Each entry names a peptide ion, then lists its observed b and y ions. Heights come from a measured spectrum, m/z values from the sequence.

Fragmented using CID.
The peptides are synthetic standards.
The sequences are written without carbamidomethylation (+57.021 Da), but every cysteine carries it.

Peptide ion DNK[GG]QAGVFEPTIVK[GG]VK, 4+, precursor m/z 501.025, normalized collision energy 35
#1 147.113	0.010 = y_1
#2 230.077	0.060 = b_2
#3 234.162	0.010 = y_5 3+
#4 236.611	0.030 = b_3 2+
#5 244.663	0.020 = y_3 2+
#6 246.181	0.080 = y_2
#7 294.197	0.100 = y_4 2+
#8 300.640	0.170 = b_4 2+
#9 336.159	0.230 = b_5 2+
#10 343.210	0.020 = y_8 3+
#11 350.739	0.170 = y_5 2+
#12 364.670	0.130 = b_6 2+
#13 392.233	0.210 = y_9 3+
#14 401.263	0.090 = y_6 2+
#15 414.204	0.310 = b_7 2+
#16 425.255	0.150 = y_10 3+
#17 444.262	0.150 = y_11 3+
#18 449.790	0.310 = y_7 2+
#19 467.942	0.100 = y_12 3+
#20 472.215	0.180 = b_3
#21 488.319	0.410 = y_3
#22 510.628	0.040 = y_13 3+
#23 514.311	0.040 = y_8 2+
#24 552.259	0.110 = b_9 2+
#25 585.972	0.130 = b_14 3+
#26 587.388	1.000 = y_4
#27 591.340	0.140 = y_14 3+
#28 600.274	0.100 = b_4
#29 618.995	0.030 = b_15 3+
#30 629.355	0.130 = y_15 3+
#31 637.379	0.370 = y_10 2+
#32 651.310	0.280 = b_11 2+
#33 665.890	0.510 = y_11 2+
#34 671.311	0.090 = b_5
#35 700.472	0.100 = y_5
#36 701.409	0.490 = y_12 2+
#37 707.852	0.160 = b_12 2+
#38 728.332	0.080 = b_6
#39 757.386	0.050 = b_13 2+
#40 801.519	0.010 = y_6
#41 827.401	0.070 = b_7
#42 878.455	0.010 = b_14 2+
#43 898.572	0.080 = y_7
#44 974.469	0.010 = b_8
#45 1103.512	0.020 = b_9

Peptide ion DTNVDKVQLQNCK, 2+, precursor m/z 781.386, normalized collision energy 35
#1 307.143	0.060 = y_2
#2 331.125	0.070 = b_3
#3 386.695	0.010 = b_7 2+
#4 421.186	0.160 = y_3
#5 430.193	0.090 = b_4
#6 509.279	0.050 = y_8 2+
#7 545.220	0.070 = b_5
#8 549.245	0.100 = y_4
#9 566.793	0.080 = y_9 2+
#10 571.296	0.020 = b_10 2+
#11 616.327	0.040 = y_10 2+
#12 628.318	0.030 = b_11 2+
#13 662.329	0.260 = y_5
#14 673.315	0.180 = b_6
#15 708.333	0.040 = b_12 2+
#16 723.872	0.680 = y_12 2+
#17 772.384	1.000 = b_7
#18 790.388	0.130 = y_6
#19 889.456	0.330 = y_7
#20 900.442	0.110 = b_8
#21 1013.526	0.080 = b_9
#22 1017.551	0.260 = y_8
#23 1132.578	0.360 = y_9
#24 1141.585	0.070 = b_10
#25 1231.646	0.030 = y_10
#26 1255.628	0.050 = b_11
#27 1415.658	0.020 = b_12

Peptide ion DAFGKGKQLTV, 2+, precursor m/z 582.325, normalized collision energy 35
#1 187.071	0.140 = b_2
#2 219.134	0.270 = y_2
#3 288.642	0.210 = b_6 2+
#4 332.218	0.040 = y_3
#5 334.140	0.170 = b_3
#6 387.248	0.040 = y_7 2+
#7 391.161	0.170 = b_4
#8 415.758	0.190 = y_8 2+
#9 416.719	0.100 = b_8 2+
#10 460.277	0.070 = y_4
#11 473.261	0.110 = b_9 2+
#12 489.293	1.000 = y_9 2+
#13 519.256	0.090 = b_5
#14 523.785	0.430 = b_10 2+
#15 524.811	0.990 = y_10 2+
#16 576.278	0.030 = b_6
#17 588.372	0.030 = y_5
#18 645.393	0.650 = y_6
#19 704.373	0.200 = b_7
#20 773.488	0.160 = y_7
#21 830.509	0.550 = y_8
#22 832.431	0.180 = b_8
#23 945.515	0.460 = b_9
#24 977.578	0.080 = y_9
#25 1046.563	0.020 = b_10

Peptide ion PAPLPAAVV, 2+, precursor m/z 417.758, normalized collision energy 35
#1 217.155	0.050 = y_2
#2 288.192	0.010 = y_3
#3 359.229	1.000 = y_4
#4 379.234	0.080 = b_4
#5 456.282	0.110 = y_5
#6 547.324	0.020 = b_6
#7 618.361	0.200 = b_7
#8 717.429	0.140 = b_8

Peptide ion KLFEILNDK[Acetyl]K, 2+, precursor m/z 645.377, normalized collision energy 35
#1 242.186	0.070 = b_2
#2 317.218	0.790 = y_2
#3 372.736	0.040 = b_6 2+
#4 389.255	0.070 = b_3
#5 432.245	0.090 = y_3
#6 451.253	0.030 = y_7 2+
#7 518.297	0.090 = b_4
#8 524.787	0.020 = y_8 2+
#9 546.288	0.320 = y_4
#10 572.324	0.040 = b_9 2+
#11 581.329	0.070 = y_9 2+
#12 631.381	0.340 = b_5
#13 659.372	0.390 = y_5
#14 744.465	0.200 = b_6
#15 772.456	0.340 = y_6
#16 858.508	0.060 = b_7
#17 901.499	0.300 = y_7
#18 973.535	1.000 = b_8
#19 1048.567	0.830 = y_8
#20 1143.641	0.190 = b_9
#21 1161.651	0.530 = y_9

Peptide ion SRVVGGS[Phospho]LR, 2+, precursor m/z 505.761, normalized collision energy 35
#1 175.119	0.130 = y_1
#2 244.140	0.090 = b_2
#3 285.126	0.010 = y_5 2+
#4 288.203	1.000 = y_2
#5 343.209	0.080 = b_3
#6 362.163	0.020 = b_7 2+
#7 384.194	0.050 = y_7 2+
#8 418.705	0.050 = b_8 2+
#9 442.277	0.290 = b_4
#10 455.201	0.070 = y_3
#11 462.245	0.060 = y_8 2+
#12 499.299	0.080 = b_5
#13 556.320	0.040 = b_6
#14 569.244	0.110 = y_5
#15 668.313	0.080 = y_6
#16 723.319	0.060 = b_7
#17 767.381	0.150 = y_7
#18 836.403	0.040 = b_8

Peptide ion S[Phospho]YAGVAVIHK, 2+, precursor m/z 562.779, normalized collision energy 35
#1 284.172	0.240 = y_2
#2 331.069	0.200 = b_2
#3 362.229	0.090 = y_7 2+
#4 397.256	0.600 = y_3
#5 402.106	0.320 = b_3
#6 459.128	0.120 = b_4
#7 479.279	0.400 = y_9 2+
#8 496.324	0.310 = y_4
#9 567.361	0.180 = y_5
#10 629.233	0.030 = b_6
#11 666.430	0.160 = y_6
#12 723.451	1.000 = y_7
#13 728.302	0.030 = b_7
#14 794.488	0.360 = y_8
#15 841.386	0.030 = b_8
#16 978.444	0.160 = b_9

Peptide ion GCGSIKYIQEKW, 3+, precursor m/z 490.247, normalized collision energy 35
#1 205.097	0.130 = y_1
#2 218.059	0.130 = b_2
#3 275.081	0.010 = b_3
#4 333.192	0.010 = y_2
#5 352.192	0.020 = y_5 2+
#6 362.113	0.010 = b_4
#7 433.724	0.020 = y_6 2+
#8 440.223	0.060 = b_8 2+
#9 462.235	0.050 = y_3
#10 475.197	0.040 = b_5
#11 497.771	0.010 = y_7 2+
#12 554.313	0.060 = y_8 2+
#13 590.293	0.100 = y_4
#14 597.830	0.110 = y_9 2+
#15 626.340	1.000 = y_10 2+
#16 632.821	0.110 = b_11 2+
#17 766.355	0.020 = b_7

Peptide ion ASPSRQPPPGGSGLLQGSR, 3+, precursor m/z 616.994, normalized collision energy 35
#1 319.172	0.118 = y_3
#2 362.690	0.118 = b_7 2+
#3 411.217	0.176 = b_8 2+
#4 447.231	0.235 = y_4
#5 488.254	0.059 = b_10 2+
#6 499.262	0.059 = b_5
#7 514.778	0.235 = y_11 2+
#8 560.315	0.412 = y_5
#9 563.304	0.412 = y_12 2+
#10 588.791	0.118 = b_13 2+
#11 627.321	0.412 = b_6
#12 645.333	0.353 = b_14 2+
#13 701.875	0.235 = b_15 2+
#14 724.374	0.059 = b_7
#15 730.421	0.118 = y_7
#16 765.905	0.176 = b_16 2+
#17 797.426	0.118 = y_16 2+
#18 817.453	0.059 = y_8
#19 845.953	1.000 = y_17 2+
#20 874.474	0.059 = y_9
#21 931.496	0.118 = y_10
#22 1028.548	0.294 = y_11
#23 1125.601	0.118 = y_12

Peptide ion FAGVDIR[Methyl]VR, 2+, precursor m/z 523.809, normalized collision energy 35
#1 175.119	0.160 = y_1
#2 219.113	0.110 = b_2
#3 274.187	0.090 = y_2
#4 276.134	0.160 = b_3
#5 279.198	1.000 = y_4 2+
#6 336.711	0.100 = y_5 2+
#7 375.203	0.050 = b_4
#8 386.245	0.130 = y_6 2+
#9 387.219	0.040 = b_7 2+
#10 414.756	0.270 = y_7 2+
#11 436.753	0.320 = b_8 2+
#12 444.304	0.110 = y_3
#13 450.275	0.460 = y_8 2+
#14 490.230	0.330 = b_5
#15 557.388	0.470 = y_4
#16 603.314	0.030 = b_6
#17 672.415	0.130 = y_5
#18 771.484	0.050 = y_6
#19 773.430	0.060 = b_7
#20 828.505	0.060 = y_7
#21 872.499	0.270 = b_8
#22 899.542	0.050 = y_8

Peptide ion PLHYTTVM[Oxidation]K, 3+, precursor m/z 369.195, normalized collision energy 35
#1 147.578	0.020 = y_2 2+
#2 247.636	0.020 = y_4 2+
#3 256.137	0.020 = b_4 2+
#4 294.148	0.050 = y_2
#5 298.160	0.240 = y_5 2+
#6 348.203	1.000 = b_3
#7 357.184	0.460 = b_6 2+
#8 379.691	0.140 = y_6 2+
#9 393.217	0.170 = y_3
#10 448.221	0.080 = y_7 2+
#11 480.236	0.050 = b_8 2+
#12 494.264	0.420 = y_4
#13 504.763	0.180 = y_8 2+
#14 511.266	0.060 = b_4
#15 595.312	0.140 = y_5
#16 612.314	0.020 = b_5
#17 713.362	0.020 = b_6
#18 758.375	0.020 = y_6
#19 812.430	0.020 = b_7